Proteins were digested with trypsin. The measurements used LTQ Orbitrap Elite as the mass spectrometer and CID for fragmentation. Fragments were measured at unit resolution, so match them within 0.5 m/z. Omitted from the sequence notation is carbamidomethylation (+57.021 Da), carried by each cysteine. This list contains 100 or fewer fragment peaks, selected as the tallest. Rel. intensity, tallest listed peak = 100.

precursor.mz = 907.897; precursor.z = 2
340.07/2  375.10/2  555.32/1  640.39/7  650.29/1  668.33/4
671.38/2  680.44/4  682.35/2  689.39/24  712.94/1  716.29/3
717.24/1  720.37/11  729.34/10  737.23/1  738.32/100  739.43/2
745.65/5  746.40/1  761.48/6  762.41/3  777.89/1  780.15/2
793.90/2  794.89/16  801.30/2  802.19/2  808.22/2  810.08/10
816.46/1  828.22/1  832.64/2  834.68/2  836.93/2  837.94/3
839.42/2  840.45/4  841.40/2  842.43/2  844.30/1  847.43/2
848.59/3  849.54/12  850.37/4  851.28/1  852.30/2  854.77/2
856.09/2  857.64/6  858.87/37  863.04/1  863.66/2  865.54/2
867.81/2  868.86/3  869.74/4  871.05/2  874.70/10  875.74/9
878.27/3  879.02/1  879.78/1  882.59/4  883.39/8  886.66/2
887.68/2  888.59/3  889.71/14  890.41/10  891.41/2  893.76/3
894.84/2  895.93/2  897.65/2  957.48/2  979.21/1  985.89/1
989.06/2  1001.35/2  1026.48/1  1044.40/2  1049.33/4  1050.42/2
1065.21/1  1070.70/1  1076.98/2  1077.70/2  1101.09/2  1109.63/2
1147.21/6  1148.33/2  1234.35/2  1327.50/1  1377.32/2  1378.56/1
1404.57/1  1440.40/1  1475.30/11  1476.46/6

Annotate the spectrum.
y3 +EVK = 375.10, y6 +PED = 716.29, y7 +S[Phospho] = 883.39, y9 +PS[Phospho] = 1147.21, y13 = 1475.30, y13 2+ = 738.32, y14 2+ +L = 794.89, b3 +LLL = 340.07, b7 = 668.33, y9-H3PO4 = 1049.33, y13-H3PO4 = 1377.32, y13-H2O 2+ = 729.34, b10-H3PO4 = 1001.35, a7 = 640.39, y13-H3PO4 2+ or y12 2+ = 689.39, precursor-H3PO4 2+ = 858.87, y6 13C = 717.24, y9 13C = 1148.33, y13 13C = 1476.46

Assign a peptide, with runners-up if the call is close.
LLLPGSSPS[Phospho]S[Phospho]PEDEVK [very likely]

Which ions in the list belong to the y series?
y3, y6, y7, y9, y13 and y14.